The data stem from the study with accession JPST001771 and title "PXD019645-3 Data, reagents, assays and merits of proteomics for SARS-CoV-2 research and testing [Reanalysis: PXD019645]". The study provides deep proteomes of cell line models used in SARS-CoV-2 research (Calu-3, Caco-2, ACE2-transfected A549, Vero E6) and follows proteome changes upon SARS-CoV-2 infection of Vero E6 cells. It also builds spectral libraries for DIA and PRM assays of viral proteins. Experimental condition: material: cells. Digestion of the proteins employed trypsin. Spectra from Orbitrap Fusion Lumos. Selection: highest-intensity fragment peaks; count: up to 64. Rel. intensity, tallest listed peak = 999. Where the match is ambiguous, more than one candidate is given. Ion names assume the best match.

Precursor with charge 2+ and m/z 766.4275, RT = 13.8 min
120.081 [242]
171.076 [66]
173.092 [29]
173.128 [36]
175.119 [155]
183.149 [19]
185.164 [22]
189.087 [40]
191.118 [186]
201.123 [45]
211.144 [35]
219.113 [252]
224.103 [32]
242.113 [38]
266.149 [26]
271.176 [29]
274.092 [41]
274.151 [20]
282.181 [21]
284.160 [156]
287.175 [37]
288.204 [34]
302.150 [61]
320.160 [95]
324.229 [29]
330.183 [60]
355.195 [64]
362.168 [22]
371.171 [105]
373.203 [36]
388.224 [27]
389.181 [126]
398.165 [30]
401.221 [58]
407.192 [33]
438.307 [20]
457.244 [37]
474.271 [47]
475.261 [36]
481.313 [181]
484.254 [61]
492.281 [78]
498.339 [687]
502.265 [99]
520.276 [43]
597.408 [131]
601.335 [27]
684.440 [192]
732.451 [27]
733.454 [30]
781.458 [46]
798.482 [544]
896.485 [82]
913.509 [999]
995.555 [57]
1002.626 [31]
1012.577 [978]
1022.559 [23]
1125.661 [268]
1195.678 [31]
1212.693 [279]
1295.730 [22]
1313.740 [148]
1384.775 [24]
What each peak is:
175.119,y1
288.204,y2
498.339,y4
597.408,y5
684.440,y6
798.482,y7
913.509,y8
1012.577,y9
1125.661,y10
1212.693,y11
1313.740,y12
1384.775,y13
219.113,b2
320.160,b3
407.192,b4
520.276,b5
271.176,y2-NH3
481.313,y4-NH3
781.458,y7-NH3
896.485,y8-NH3
995.555,y9-NH3
1195.678,y11-NH3
1295.730,y12-H2O
302.150,b3-H2O
389.181,b4-H2O
502.265,b5-H2O
601.335,b6-H2O
191.118,a2
492.281,a5
171.076,internal TS-H2O
173.092,internal AT
173.128,internal SL-CO
183.149,internal PL-CO
189.087,internal TS
201.123,internal SL
211.144,internal PL
266.149,internal SVP-H2O
284.160,internal SVP
324.229,internal PLL
120.081,immonium F
First choice: FATSLVDNSVPLLR (high)
PTMs: none; Error: -0.1 ppm; Matched intensity: 88%; Neutral mass: 1530.840 Da; Residues the ladder does not order: P11-L12